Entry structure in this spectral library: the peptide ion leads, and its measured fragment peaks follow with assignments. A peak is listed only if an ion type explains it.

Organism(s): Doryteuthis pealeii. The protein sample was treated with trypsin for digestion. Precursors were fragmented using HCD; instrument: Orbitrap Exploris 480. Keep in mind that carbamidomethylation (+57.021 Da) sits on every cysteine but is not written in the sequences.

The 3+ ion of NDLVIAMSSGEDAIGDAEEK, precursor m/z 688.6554
(157.134,87) [internal IA-CO]
(159.077,69) [internal GE-CO]
(185.129,111) [internal IA]
(185.165,91) [internal LV-CO]
(187.071,149) [internal GE]
(201.087,71) [internal AE]
(201.123,33) [internal DL-CO]
(202.082,105) [a2]
(213.160,111) [internal LV]
(229.118,38) [internal DL]
(230.077,470) [b2]
(244.093,78) [internal GDA]
(245.077,32) [internal ED]
(258.145,169) [y2-H2O]
(274.104,48) [internal SGE]
(276.155,214) [y2]
(284.197,70) [internal VIA]
(302.098,88) [internal GED]
(315.166,116) [a3]
(316.114,40) [internal EDA]
(325.150,42) [b3-H2O]
(326.135,55) [b3-NH3]
(328.187,46) [internal DLV]
(343.161,858) [b3]
(373.135,105) [internal GEDA]
(387.187,108) [y3-H2O]
(389.130,66) [internal SGED]
(405.198,70) [y3]
(425.202,33) [b4-NH3]
(442.230,346) [b4]
(476.235,270) [y4]
(555.314,97) [b5]
(591.263,121) [y5]
(609.324,55) [b6-NH3]
(626.351,122) [b6]
(630.273,35) [y6-H2O]
(648.284,999) [y6]
(761.368,376) [y7]
(832.405,189) [y8]
(947.431,207) [y9]
(1076.474,51) [y10]
(1133.495,108) [y11]
(1220.528,84) [y12]
(1307.561,89) [y13]
ID confidence: 0.99

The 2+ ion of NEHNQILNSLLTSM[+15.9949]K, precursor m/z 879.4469
(201.123,228) [internal SL]
(230.150,328) [y2-CH4SO]
(243.109,176) [internal NQ]
(252.109,512) [internal HN]
(294.148,532) [y2]
(317.182,558) [y3-CH4SO]
(356.193,170) [internal NQI]
(363.142,718) [b3-H2O]
(364.122,165) [b3-NH3]
(380.168,207) [internal HNQ]
(381.152,999) [b3]
(381.181,618) [y3]
(418.230,696) [y4-CH4SO]
(482.229,763) [y4]
(493.251,158) [internal HNQI]
(495.194,552) [b4]
(516.747,156) [b9-H2O 2+]
(525.752,204) [b9 2+]
(531.315,314) [y5-CH4SO]
(595.313,322) [y5]
(606.227,251) [b5-NH3]
(623.253,841) [b5]
(719.312,250) [b6-NH3]
(725.904,597) [y13-CH4SO 2+]
(731.434,274) [y7-CH4SO]
(736.338,717) [b6]
(757.904,273) [y13 2+]
(795.427,217) [y7]
(832.395,173) [b7-NH3]
(845.474,336) [y8-CH4SO]
(849.422,390) [b7]
(909.470,217) [y8]
(958.557,686) [y9-CH4SO]
(963.461,208) [b8]
(1022.556,474) [y9]
(1032.482,198) [b9-H2O]
(1050.498,379) [b9]
(1071.641,369) [y10-CH4SO]
(1135.639,211) [y10]
(1145.571,273) [b10-H2O]
(1163.583,231) [b10]
(1199.699,298) [y11-CH4SO]
(1276.671,208) [b11]
(1313.745,464) [y12-CH4SO]
(1377.741,285) [y12]
ID confidence: 0.99